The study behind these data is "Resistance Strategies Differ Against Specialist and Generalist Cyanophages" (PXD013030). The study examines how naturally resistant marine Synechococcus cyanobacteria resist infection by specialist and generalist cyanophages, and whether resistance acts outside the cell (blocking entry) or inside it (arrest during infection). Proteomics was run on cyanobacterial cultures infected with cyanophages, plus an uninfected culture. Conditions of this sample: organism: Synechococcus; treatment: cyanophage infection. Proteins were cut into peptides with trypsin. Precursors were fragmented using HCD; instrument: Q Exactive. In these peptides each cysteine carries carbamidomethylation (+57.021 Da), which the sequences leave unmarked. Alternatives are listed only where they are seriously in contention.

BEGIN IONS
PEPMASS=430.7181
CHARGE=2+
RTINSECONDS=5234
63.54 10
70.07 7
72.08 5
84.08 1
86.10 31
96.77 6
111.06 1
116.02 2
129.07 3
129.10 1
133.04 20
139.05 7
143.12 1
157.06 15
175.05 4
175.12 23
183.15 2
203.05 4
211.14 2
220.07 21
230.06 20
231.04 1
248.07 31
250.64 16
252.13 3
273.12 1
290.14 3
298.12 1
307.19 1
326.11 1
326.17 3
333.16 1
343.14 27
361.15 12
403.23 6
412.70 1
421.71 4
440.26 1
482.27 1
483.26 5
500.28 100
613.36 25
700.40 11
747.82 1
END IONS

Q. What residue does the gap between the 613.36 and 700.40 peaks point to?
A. The spacing of 87.04 matches serine (S), whose residue mass is 87.03.

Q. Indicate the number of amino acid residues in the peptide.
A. 7 amino acid residues.

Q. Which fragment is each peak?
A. y1 175.12; y2 290.14; y3 403.23; y4 500.28; y4^2 250.64; y5 613.36; y5^2 307.19; y6 700.40; b2 248.07; b3 361.15; y2-NH3 273.12; y4-H2O 482.27; y4-NH3 483.26; b2-H2O 230.06; b3-H2O 343.14; a1 133.04; a2 220.07; a3 333.16; p-H2O^2 421.71; internal-LP-CO 183.15; internal-LP 211.14; internal-PLD 326.17; immonium P 70.07; immonium L/I 86.10

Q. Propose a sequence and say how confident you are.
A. CSLPLDR
Confidence in the match: firm

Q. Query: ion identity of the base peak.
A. The signal at m/z 500.28 is annotated y4: the last 4 residues (PLDR), charge 1+.

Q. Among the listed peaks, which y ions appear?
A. y1, y2, y3, y4, y5 and y6.

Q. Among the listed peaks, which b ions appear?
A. b2 and b3.

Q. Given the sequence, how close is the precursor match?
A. Calculated m/z: 430.7184; error: -0.6 ppm.